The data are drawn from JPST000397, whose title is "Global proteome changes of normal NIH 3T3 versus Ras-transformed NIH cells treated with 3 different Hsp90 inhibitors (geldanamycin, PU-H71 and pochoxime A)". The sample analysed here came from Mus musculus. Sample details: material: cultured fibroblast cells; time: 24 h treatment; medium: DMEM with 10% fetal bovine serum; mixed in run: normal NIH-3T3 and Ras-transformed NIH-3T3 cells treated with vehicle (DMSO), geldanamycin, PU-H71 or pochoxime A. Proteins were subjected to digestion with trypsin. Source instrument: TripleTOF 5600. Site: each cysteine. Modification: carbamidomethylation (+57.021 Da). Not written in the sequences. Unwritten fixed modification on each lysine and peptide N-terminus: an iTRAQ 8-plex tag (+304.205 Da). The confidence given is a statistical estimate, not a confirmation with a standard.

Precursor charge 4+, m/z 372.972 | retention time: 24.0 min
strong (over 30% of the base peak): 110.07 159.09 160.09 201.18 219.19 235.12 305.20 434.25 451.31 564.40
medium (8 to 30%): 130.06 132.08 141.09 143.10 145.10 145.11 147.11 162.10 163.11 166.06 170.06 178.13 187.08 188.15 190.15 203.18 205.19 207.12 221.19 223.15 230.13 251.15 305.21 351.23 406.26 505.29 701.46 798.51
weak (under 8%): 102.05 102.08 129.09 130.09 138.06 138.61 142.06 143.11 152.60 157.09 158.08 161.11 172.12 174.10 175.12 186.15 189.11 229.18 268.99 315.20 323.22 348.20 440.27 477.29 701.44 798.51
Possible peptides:
- EAWPHIK | 99%
Modified residues: only the fixed ones; Theoretical neutral mass: 1487.8710 Da; Matched intensity: 32%; Bond coverage: 6 of 6; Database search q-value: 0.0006; Order not fixed by the main ion series: none
Fragment ions: 451.31 (y1), 564.40 (y2), 701.46 (y3), 351.23 (y3^2+), 798.51 (y4), 434.25 (b1), 505.29 (b2), 406.26 (a1), 348.20 (PHI internal), 110.07 (imm(H)), 159.09 (imm(W)), 305.21 (tag ion)